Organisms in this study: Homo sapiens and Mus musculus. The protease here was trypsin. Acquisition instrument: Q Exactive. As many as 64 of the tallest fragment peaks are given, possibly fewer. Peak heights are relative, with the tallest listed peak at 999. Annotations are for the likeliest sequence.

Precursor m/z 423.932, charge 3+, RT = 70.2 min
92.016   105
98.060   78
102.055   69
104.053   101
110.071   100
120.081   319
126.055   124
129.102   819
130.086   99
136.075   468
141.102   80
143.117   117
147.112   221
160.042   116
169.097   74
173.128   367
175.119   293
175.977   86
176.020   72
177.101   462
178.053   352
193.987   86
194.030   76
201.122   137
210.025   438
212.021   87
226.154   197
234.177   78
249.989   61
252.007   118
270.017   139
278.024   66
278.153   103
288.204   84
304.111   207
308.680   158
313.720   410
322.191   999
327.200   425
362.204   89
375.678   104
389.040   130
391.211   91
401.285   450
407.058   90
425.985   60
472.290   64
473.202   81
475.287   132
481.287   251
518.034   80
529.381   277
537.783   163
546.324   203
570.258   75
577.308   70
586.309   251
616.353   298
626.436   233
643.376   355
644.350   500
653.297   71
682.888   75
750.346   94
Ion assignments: 175.119 [y1 +R]; 288.204 [y2 +I]; 401.285 [y3 +L]; 529.381 [y4 +K]; 626.436 [y5 +P]; 313.720 [y5(2+)]; 472.290 [y8(2+) +PGY]; 481.287 [b5]; 644.350 [b6 +Y]; 362.204 [b7-18(2+)]; 143.117 [a2]; 616.353 [a6]; 136.075 [immonium Y]
Hits:
* AVRPGYPKLIR (0.99)
PTMs: none; Elemental formula: C59H100N18O13; Calculated monoisotopic mass: 1268.7717 Da; Share of listed intensity explained: 28%; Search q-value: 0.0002; Order not shown by the fragments: A1-R3, P4-G5